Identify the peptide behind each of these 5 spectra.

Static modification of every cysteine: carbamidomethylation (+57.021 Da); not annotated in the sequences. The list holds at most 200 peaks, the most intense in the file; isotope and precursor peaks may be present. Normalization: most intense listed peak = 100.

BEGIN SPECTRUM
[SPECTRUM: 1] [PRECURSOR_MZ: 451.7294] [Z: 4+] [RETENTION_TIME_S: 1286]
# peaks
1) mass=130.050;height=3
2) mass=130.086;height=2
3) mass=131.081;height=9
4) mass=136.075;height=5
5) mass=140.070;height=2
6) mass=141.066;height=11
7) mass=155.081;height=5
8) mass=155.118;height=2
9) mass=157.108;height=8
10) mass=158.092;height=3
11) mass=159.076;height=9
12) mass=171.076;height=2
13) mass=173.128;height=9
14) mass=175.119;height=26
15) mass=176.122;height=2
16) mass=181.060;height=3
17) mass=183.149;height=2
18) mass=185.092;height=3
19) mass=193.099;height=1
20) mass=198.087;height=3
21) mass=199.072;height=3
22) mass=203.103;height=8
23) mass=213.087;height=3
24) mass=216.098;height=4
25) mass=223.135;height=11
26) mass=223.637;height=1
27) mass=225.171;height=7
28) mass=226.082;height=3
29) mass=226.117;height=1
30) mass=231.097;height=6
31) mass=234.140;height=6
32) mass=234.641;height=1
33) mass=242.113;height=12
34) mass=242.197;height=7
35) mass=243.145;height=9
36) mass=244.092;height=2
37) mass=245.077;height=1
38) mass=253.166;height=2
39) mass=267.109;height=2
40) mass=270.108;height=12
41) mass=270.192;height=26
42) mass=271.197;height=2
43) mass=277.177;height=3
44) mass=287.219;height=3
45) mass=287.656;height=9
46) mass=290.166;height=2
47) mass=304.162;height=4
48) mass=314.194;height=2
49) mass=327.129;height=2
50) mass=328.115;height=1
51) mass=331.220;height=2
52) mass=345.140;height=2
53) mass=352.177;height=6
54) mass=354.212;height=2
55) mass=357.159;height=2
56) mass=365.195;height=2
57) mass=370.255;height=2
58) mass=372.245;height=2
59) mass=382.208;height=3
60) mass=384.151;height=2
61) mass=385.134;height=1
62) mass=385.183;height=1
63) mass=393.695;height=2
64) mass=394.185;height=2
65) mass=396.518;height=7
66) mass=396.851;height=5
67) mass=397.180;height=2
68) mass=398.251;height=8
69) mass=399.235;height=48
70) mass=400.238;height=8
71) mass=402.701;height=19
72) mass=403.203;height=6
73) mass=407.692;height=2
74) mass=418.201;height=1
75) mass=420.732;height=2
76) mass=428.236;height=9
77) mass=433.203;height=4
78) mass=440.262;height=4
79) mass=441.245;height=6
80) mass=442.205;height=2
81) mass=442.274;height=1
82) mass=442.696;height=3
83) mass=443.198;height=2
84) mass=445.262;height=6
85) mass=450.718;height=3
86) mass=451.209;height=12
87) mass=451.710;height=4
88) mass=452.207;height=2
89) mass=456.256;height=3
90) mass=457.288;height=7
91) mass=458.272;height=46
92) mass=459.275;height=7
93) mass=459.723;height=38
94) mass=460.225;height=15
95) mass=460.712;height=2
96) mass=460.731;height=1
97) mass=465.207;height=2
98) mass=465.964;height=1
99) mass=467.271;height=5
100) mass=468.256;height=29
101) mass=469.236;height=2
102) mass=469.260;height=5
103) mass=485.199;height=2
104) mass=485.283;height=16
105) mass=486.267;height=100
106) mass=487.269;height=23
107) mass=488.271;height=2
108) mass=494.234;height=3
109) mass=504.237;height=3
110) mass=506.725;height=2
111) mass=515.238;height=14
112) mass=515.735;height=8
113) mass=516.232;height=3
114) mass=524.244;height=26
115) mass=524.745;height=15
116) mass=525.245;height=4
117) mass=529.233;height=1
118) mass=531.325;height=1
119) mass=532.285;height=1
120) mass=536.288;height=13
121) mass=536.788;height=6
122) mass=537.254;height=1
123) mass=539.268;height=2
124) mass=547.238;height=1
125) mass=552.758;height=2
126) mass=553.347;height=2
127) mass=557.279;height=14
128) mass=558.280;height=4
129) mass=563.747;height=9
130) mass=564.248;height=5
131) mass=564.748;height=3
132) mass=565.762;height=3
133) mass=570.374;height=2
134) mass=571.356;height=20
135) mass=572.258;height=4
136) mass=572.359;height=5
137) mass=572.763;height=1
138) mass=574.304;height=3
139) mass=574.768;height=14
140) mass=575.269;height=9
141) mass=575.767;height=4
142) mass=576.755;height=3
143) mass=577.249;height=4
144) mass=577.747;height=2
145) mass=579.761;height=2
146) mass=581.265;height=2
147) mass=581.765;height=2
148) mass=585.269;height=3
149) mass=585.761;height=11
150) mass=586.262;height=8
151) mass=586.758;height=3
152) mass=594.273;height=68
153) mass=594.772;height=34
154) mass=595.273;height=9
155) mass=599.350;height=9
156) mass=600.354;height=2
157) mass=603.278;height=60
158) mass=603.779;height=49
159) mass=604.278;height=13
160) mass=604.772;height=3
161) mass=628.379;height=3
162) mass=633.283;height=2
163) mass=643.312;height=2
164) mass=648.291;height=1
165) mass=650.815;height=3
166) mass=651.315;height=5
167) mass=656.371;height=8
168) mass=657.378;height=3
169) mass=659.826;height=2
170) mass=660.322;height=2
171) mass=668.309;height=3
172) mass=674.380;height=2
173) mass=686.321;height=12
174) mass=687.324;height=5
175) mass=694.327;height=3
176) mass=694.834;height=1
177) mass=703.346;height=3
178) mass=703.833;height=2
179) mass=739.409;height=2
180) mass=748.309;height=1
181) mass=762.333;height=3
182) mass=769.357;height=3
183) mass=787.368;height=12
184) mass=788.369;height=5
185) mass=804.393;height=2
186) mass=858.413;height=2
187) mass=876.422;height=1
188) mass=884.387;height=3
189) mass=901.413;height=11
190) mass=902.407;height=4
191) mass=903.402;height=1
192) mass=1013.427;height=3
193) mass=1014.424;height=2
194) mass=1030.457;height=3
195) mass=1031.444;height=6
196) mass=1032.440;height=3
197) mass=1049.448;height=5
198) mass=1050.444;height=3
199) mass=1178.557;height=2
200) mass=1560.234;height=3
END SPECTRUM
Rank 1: RLQ[Deamidated]SIGTENTEENRR
Confidence: 0.99
Also possible: none close
Residues the ladder does not order: R1-L2
Explained peaks: internal GT-CO = 131.081, internal GT-H2O = 141.066, y1-H2O = 157.108, y1-NH3 = 158.092, internal GT = 159.076, y1 = 175.119, y1 isotope = 176.122, internal NT-H2O = 198.087, internal TE-CO = 203.103, internal TE-H2O = 213.087, internal NT = 216.098, y3++ = 223.135, y3++ isotope = 223.637, internal EN-H2O = 226.082, internal TE = 231.097, a2 = 242.197, internal EN = 244.092, b2-NH3 = 253.166, b2 = 270.192, b2 isotope = 271.197, y4++ = 287.656, y2-NH3 = 314.194, internal TEN-H2O = 327.129, y2 = 331.220, internal TEN = 345.140, y5++ = 352.177, b3-NH3 = 382.208, y6-H2O++ = 393.695, y6-NH3++ = 394.185, b3 = 399.235, b3 isotope = 400.238, y6++ = 402.701, y6++ isotope = 403.203, y3-NH3 = 428.236, y3 = 445.262, a4 = 458.272, a4 isotope = 459.275, y7++ = 459.723, y7++ isotope = 460.225, y7++ 2nd isotope = 460.731, b4-H2O = 468.256, b4-NH3 = 469.236, b4-H2O isotope = 469.260, b4 = 486.267, b4 isotope = 487.269, b4 2nd isotope = 488.271, y8-H2O++ = 515.238, y8-H2O++ isotope = 515.735, y8-H2O++ 2nd isotope = 516.232, y8++ = 524.244, y8++ isotope = 524.745, y8++ 2nd isotope = 525.245, internal EENR = 529.233, y4-NH3 = 557.279, y4-NH3 isotope = 558.280, y9-H2O++ = 565.762, a5 = 571.356, a5 isotope = 572.359, y4 = 574.304, y9++ = 574.768, y9++ isotope = 575.269, y9++ 2nd isotope = 575.767, y10-H2O++ = 594.273, y10-H2O++ isotope = 594.772, y10-H2O++ 2nd isotope = 595.273, b5 = 599.350, b5 isotope = 600.354, y10++ = 603.278, y10++ isotope = 603.779, y10++ 2nd isotope = 604.278, a6 = 628.379, y11-H2O++ = 650.815, y11-H2O++ isotope = 651.315, b6 = 656.371, b6 isotope = 657.378, y11++ = 659.826, y11++ isotope = 660.322, y5-NH3 = 686.321, y5-NH3 isotope = 687.324, y12-H2O++ = 694.327, y12-H2O++ isotope = 694.834, y5 = 703.346, b7-H2O = 739.409, y6-NH3 = 787.368, y6-NH3 isotope = 788.369, y6 = 804.393, y7-NH3 = 901.413, y8-NH3 = 1030.457

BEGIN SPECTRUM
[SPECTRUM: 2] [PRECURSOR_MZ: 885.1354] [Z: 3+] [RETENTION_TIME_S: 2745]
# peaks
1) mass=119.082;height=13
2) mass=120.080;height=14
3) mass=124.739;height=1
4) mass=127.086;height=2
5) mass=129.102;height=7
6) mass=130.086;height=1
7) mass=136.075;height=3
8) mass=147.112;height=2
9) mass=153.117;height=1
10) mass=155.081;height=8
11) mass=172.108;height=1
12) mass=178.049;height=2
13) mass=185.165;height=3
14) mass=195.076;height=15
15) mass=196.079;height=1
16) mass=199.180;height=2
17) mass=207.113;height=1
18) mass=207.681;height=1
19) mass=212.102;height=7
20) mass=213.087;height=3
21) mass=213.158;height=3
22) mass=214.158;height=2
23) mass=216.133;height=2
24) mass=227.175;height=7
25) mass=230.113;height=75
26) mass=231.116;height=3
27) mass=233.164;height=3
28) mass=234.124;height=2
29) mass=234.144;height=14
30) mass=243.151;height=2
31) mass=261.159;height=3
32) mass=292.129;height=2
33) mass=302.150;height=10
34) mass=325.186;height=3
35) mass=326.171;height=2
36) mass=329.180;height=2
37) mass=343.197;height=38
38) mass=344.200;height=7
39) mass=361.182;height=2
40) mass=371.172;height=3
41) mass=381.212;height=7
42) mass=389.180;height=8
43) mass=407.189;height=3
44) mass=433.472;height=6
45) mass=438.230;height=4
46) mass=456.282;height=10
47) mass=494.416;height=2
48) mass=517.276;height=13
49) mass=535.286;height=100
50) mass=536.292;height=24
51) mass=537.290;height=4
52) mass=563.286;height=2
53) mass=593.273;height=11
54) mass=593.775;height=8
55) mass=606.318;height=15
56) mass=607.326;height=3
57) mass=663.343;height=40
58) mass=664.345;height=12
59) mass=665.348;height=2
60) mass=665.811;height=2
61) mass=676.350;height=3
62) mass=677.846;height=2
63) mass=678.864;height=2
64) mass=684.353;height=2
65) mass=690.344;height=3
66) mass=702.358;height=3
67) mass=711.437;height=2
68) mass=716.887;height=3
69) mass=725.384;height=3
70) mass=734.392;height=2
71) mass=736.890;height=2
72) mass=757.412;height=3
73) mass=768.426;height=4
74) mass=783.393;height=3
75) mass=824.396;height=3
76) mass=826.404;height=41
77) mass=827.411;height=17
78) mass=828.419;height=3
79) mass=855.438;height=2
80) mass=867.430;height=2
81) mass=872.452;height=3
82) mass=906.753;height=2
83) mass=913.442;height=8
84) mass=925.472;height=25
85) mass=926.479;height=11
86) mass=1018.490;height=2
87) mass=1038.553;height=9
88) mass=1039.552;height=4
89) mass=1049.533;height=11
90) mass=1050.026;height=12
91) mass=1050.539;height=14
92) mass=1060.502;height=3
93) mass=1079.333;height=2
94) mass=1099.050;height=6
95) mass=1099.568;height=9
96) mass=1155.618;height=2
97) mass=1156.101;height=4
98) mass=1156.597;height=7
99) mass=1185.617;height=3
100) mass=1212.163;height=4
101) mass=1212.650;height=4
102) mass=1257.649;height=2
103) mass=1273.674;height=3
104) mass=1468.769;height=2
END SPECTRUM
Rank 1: TQILVGVNK[Acetyl]DEGTAFLVYGAPGFSK
Confidence: 0.99
Also possible: none close
Residues the ladder does not order: T1-Q2, V5-V7, N8-A14
Explained peaks: F immonium = 120.080, internal PG-CO = 127.086, y1-H2O = 129.102, y1-NH3 = 130.086, Y immonium = 136.075, y1 = 147.112, internal PG = 155.081, internal LV-CO = 185.165, internal IL-CO = 199.180, b2-H2O = 212.102, b2-NH3 = 213.087, internal LV = 213.158, y2-H2O = 216.133, internal IL = 227.175, b2 = 230.113, b2 isotope = 231.116, internal FL-CO = 233.164, y2 = 234.144, internal FL = 261.159, internal YGA = 292.129, internal PGF = 302.150, b3-H2O = 325.186, b3-NH3 = 326.171, b3 = 343.197, b3 isotope = 344.200, y3 = 381.212, internal YGAP = 389.180, y4 = 438.230, b4 = 456.282, y5-H2O = 517.276, y5 = 535.286, y5 isotope = 536.292, y6 = 606.318, y6 isotope = 607.326, y7 = 663.343, y7 isotope = 664.345, y7 2nd isotope = 665.348, b7 = 711.437, y8 = 826.404, y8 isotope = 827.411, y8 2nd isotope = 828.419, y9 = 925.472, y9 isotope = 926.479, y10 = 1038.553, y10 isotope = 1039.552, y21++ = 1099.568, y22++ = 1156.101, y22++ isotope = 1156.597, y11 = 1185.617, y23++ = 1212.650, b14 = 1468.769

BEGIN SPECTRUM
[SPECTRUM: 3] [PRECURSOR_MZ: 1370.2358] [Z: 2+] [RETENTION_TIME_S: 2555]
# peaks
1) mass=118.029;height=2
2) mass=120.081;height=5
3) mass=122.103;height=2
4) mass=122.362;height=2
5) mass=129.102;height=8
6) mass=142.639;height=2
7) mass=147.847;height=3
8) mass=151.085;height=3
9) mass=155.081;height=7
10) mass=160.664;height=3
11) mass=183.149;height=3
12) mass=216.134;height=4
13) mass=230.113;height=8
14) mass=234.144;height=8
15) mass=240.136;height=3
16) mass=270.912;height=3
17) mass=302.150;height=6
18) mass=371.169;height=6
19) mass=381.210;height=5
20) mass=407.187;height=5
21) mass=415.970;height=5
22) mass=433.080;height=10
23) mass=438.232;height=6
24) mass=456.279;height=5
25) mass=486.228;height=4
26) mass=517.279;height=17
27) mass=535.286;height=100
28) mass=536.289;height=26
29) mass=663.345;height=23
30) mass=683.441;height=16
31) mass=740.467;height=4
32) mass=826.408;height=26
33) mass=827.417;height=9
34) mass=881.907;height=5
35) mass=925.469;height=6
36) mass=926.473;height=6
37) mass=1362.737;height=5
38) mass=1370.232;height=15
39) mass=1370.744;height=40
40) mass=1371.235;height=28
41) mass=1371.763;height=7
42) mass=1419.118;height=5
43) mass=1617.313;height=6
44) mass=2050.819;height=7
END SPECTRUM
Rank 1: KTQILVGVNKDEGTAFLVYGAPGFSK
Confidence: 0.90
Also possible: none close
Residues the ladder does not order: K1-V6, V8-L17, G20-A21, S25-K26
Explained peaks: F immonium = 120.081, y1-H2O = 129.102, internal PG = 155.081, y2-H2O = 216.134, internal TQ = 230.113, y2 = 234.144, internal PGF = 302.150, y3 = 381.210, y4 = 438.232, internal TQIL = 456.279, y5-H2O = 517.279, y5 = 535.286, y5 isotope = 536.289, y7 = 663.345, b6 = 683.441, b7 = 740.467, y8 = 826.408, y8 isotope = 827.417, y9 = 925.469, y9 isotope = 926.473, precursor++ = 1370.232, precursor++ isotope = 1370.744, precursor++ 2nd isotope = 1371.235

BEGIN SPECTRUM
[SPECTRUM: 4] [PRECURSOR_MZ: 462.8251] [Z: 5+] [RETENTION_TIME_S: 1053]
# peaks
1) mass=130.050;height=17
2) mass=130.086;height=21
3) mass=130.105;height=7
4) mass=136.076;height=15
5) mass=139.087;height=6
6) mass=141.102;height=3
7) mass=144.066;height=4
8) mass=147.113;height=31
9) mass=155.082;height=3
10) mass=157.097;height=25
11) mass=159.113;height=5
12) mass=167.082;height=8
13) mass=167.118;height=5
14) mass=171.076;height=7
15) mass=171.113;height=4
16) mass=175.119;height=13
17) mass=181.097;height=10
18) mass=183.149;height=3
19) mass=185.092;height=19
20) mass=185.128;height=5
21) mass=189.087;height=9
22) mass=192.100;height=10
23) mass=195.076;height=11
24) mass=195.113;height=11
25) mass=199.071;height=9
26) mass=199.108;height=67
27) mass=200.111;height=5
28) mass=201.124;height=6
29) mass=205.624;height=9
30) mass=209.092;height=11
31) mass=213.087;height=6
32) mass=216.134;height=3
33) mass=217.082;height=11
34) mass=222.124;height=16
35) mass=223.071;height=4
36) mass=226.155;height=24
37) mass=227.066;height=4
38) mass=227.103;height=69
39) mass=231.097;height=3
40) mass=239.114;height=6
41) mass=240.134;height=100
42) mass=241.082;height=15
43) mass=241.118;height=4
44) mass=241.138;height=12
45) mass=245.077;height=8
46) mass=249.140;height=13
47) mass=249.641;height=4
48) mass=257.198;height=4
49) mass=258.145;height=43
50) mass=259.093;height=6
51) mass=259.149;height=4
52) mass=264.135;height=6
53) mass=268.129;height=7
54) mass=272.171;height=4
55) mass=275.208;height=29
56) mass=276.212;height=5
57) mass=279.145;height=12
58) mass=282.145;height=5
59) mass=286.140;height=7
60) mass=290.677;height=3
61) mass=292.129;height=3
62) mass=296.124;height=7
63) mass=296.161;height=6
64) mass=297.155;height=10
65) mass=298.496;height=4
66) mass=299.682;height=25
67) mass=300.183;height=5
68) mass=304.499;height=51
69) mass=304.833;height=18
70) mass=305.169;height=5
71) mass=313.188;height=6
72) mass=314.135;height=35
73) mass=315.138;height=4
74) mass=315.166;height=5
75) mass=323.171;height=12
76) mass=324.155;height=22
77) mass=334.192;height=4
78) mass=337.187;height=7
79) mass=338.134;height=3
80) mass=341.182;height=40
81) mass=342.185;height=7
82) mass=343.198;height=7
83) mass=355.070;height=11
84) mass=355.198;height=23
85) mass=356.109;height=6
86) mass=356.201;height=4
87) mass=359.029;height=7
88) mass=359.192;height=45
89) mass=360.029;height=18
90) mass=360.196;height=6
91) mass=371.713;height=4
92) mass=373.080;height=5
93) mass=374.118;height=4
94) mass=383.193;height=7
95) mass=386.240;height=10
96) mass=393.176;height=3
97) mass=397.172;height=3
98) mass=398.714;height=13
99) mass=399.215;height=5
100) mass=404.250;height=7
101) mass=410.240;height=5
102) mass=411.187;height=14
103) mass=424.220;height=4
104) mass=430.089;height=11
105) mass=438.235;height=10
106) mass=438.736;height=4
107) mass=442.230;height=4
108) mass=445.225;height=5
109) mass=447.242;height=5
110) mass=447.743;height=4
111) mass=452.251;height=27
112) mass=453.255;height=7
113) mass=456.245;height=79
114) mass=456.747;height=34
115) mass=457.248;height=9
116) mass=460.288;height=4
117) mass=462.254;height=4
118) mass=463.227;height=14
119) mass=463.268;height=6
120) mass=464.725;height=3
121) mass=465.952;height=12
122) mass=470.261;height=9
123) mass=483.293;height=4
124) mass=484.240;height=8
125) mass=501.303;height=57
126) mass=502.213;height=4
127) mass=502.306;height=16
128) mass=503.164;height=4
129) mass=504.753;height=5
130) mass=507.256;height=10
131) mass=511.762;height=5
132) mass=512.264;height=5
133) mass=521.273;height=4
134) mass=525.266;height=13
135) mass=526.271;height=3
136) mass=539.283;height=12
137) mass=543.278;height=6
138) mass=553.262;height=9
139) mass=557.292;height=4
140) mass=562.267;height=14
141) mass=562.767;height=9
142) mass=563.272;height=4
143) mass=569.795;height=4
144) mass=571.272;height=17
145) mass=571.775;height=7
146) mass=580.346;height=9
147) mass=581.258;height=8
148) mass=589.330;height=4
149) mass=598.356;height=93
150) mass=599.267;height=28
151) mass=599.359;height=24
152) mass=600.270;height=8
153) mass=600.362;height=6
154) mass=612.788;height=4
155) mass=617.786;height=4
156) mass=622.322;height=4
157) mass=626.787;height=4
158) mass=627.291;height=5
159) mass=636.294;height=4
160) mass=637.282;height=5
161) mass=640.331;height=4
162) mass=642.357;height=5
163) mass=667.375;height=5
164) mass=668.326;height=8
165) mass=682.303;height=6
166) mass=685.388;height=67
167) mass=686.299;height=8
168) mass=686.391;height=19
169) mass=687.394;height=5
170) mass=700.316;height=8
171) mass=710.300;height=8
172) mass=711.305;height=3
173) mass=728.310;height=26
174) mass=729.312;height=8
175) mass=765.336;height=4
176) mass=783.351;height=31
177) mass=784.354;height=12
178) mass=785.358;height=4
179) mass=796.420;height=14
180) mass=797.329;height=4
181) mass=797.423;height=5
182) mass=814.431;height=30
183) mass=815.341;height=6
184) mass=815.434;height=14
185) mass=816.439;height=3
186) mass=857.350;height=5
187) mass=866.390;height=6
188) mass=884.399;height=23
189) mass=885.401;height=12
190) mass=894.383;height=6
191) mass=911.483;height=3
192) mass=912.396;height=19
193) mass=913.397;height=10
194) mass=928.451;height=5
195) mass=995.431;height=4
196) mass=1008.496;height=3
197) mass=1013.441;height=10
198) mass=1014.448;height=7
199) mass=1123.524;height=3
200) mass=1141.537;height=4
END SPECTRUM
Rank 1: EKTPSPKEEDEEPESPPEKK
Confidence: 0.99
Also possible: none close
Residues the ladder does not order: E1-K2, K7-D10
Explained peaks: y1-NH3 = 130.086, y1 = 147.113, internal PS-CO = 157.097, internal PS-H2O = 167.082, internal PP-CO = 167.118, internal TP-CO = 171.113, internal TP-H2O = 181.097, internal PS = 185.092, internal ES-CO = 189.087, internal PP = 195.113, internal ES-H2O = 199.071, internal TP = 199.108, internal TP isotope = 200.111, internal EP-H2O = 209.092, internal ES = 217.082, internal PK = 226.155, internal ED-H2O = 227.066, internal EP = 227.103, internal EE-CO = 231.097, b2-H2O = 240.134, internal EE-H2O = 241.082, b2-NH3 = 241.118, b2-H2O isotope = 241.138, internal ED = 245.077, y2-H2O = 257.198, b2 = 258.145, internal EE = 259.093, b2 isotope = 259.149, internal PSP-H2O = 264.135, internal TPS-H2O = 268.129, y2 = 275.208, y2 isotope = 276.212, internal PSP = 282.145, internal TPS = 286.140, y5-H2O++ = 290.677, internal PES-H2O = 296.124, y5++ = 299.682, y5++ isotope = 300.183, y8+++ = 304.499, y8+++ isotope = 304.833, y8+++ 2nd isotope = 305.169, internal SPK = 313.188, internal PES = 314.135, internal PES isotope = 315.138, internal PPE = 324.155, y6-H2O++ = 334.192, internal PKE-H2O = 337.187, b3-H2O = 341.182, b3-H2O isotope = 342.185, y6++ = 343.198, internal PKE = 355.198, internal EED-H2O = 356.109, internal PKE isotope = 356.201, b3 = 359.192, b3 isotope = 360.196, internal EED = 374.118, internal TPSP = 383.193, y3-H2O = 386.240, y7-H2O++ = 398.714, y7-H2O++ isotope = 399.215, y3 = 404.250, internal PSPK = 410.240, internal PESP = 411.187, b4-H2O = 438.235, internal SPKE = 442.230, y8-H2O++ = 447.242, y8-H2O++ isotope = 447.743, internal PPEK = 452.251, internal PPEK isotope = 453.255, b4 = 456.245, b4 isotope = 457.248, y4-H2O = 483.293, internal PKEE = 484.240, y4 = 501.303, internal KEED = 502.213, y4 isotope = 502.306, internal EEDE = 503.164, b9-H2O++ = 504.753, y9-H2O++ = 511.762, y9-H2O++ isotope = 512.264, b5-H2O = 525.266, b5-H2O isotope = 526.271, internal PSPKE = 539.283, b5 = 543.278, b10-H2O++ = 562.267, b10-H2O++ isotope = 562.767, b10-H2O++ 2nd isotope = 563.272, b10++ = 571.272, b10++ isotope = 571.775, y5-H2O = 580.346, y5 = 598.356, internal PKEED = 599.267, y5 isotope = 599.359, internal PKEED isotope = 600.270, y5 2nd isotope = 600.362, b6-H2O = 622.322, b11-H2O++ = 626.787, b11-H2O++ isotope = 627.291, b17+++ = 636.294, internal PESPPE = 637.282, b6 = 640.331, y6-H2O = 667.375, internal PSPKEE = 668.326, y6 = 685.388, y6 isotope = 686.391, y6 2nd isotope = 687.394, b12++ = 700.316, internal PKEEDE = 728.310, internal PKEEDE isotope = 729.312, y7-H2O = 796.420, y7-H2O isotope = 797.423, y7 = 814.431, y7 isotope = 815.434, y7 2nd isotope = 816.439, y8 = 911.483, b9-H2O = 1008.496, b10-H2O = 1123.524, b10 = 1141.537

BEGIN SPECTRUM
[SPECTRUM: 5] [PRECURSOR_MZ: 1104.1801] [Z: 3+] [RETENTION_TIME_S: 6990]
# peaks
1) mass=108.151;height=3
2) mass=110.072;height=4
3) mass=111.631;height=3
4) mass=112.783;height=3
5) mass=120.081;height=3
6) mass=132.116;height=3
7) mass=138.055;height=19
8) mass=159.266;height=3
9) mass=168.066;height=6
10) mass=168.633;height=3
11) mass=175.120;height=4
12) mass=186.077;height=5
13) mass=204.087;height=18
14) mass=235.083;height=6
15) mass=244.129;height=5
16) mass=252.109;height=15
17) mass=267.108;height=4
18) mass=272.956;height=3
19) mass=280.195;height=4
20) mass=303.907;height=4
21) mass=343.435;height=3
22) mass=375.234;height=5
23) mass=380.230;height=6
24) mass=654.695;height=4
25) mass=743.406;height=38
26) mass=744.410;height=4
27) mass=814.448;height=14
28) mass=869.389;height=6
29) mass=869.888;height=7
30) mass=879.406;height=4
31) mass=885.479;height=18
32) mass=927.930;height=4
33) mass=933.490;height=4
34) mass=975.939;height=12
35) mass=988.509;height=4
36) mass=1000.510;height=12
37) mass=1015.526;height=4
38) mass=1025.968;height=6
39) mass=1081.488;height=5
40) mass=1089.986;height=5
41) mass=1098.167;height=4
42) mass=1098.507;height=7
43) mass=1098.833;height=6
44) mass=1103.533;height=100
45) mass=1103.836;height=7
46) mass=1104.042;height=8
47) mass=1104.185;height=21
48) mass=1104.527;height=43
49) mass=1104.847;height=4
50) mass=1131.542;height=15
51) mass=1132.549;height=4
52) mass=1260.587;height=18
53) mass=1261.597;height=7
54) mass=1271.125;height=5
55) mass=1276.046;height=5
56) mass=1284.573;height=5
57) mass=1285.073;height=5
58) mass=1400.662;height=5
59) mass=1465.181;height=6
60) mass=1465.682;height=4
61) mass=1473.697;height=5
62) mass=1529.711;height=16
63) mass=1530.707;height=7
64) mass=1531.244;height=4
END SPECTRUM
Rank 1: NHEEEMNALRGQVGGDVNVEMDAAPGVDLSR isolated at M+1
Confidence: 0.90
Also possible: none close
Residues the ladder does not order: N1-H2, E5-D16, P25-D28, L29-S30
Explained peaks: H immonium = 110.072, y1 = 175.120, b2-NH3 = 235.083, b2 = 252.109, internal HE = 267.108, y3 = 375.234, y7 = 743.406, y7 isotope = 744.410, y8 = 814.448, b16++ = 869.389, b16++ isotope = 869.888, y9 = 885.479, b18++ = 975.939, y10 = 1000.510, b20-NH3++ = 1081.488, b20++ = 1089.986, precursor-NH3+++ = 1098.167, precursor-NH3+++ isotope = 1098.507, precursor-NH3+++ 2nd isotope = 1098.833, y11 = 1131.542, y11 isotope = 1132.549, y12 = 1260.587, y12 isotope = 1261.597, y27++ = 1400.662, y28++ = 1465.181, y28++ isotope = 1465.682, y14 = 1473.697, y29++ = 1529.711

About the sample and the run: Sampled organism(s): Homo sapiens. enzyme=trypsin. Fragmented using HCD.